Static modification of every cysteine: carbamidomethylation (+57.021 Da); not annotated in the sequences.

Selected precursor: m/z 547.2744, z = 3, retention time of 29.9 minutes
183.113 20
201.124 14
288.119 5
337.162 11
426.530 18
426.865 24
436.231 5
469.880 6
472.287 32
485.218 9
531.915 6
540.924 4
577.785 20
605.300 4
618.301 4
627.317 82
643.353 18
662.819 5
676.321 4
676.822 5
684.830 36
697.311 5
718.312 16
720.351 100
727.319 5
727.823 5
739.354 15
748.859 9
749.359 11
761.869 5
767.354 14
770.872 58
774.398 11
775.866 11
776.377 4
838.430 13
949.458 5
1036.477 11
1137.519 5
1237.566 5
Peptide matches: unassigned
Neutral mass: 1638.801 Da

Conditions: The sample was sourced from Homo sapiens. Recorded for this sample: strain: HUDEP-2. Protease for the digest: trypsin. Instrument: Q Exactive; fragmentation: HCD.